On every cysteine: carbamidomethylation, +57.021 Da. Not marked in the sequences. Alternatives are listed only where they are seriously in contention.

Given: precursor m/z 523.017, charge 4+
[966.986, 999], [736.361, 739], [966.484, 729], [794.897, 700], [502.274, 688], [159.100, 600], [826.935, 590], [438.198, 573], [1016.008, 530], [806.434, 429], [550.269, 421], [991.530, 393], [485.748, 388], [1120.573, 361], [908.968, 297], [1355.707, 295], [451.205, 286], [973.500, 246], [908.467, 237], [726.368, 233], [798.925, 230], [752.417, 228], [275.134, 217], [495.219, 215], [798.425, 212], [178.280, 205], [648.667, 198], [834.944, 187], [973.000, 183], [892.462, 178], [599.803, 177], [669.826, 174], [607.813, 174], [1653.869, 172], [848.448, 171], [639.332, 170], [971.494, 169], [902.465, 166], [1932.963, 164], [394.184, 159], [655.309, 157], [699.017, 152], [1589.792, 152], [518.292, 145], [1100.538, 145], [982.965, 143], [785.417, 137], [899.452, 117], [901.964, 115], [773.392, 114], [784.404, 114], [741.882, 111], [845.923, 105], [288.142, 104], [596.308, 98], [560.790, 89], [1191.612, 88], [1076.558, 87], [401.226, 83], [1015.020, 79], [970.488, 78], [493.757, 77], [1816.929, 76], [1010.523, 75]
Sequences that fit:
1) EQYGIQRVEAM(ox)LHTLER - 99%
Modifications: oxidation on M11; Molecular formula: C89H145N27O29S; Bond coverage: 16 of 16
Assigned peaks: z1 (159.100), c2 (275.134), z2 (288.142), z3 (401.226), c3 (438.198), z8++ (485.748), c4 (495.219), z4 (502.274), y4 (518.292), z9++ (550.269), c9++ (560.790), c10++ (596.308), z10++ (599.803), z5 (639.332), z16+++ (648.667), c11++ (669.826), c12++ (726.368), c6 (736.361), z12++ (741.882), z6 (752.417), c13++ (794.897), z13++ (798.425), z13++ iso1 (798.925), z14++ (826.935), c7 (892.462), z7 (899.452), c15++ (901.964), c15++ iso1 (902.465), z15++ (908.467), z15++ iso1 (908.968), c16++ (966.484), c16++ iso1 (966.986), z8 (970.488), z8+H (971.494), c8 (991.530), z9+H (1100.538), c9 (1120.573), c10 (1191.612), z11+H (1355.707), z14+H (1653.869), z15+H (1816.929)

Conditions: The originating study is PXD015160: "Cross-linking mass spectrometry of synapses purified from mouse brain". The origin of the sample is Mus musculus. Enzyme: trypsin. How were the spectra acquired? On LTQ Orbitrap, using ETD.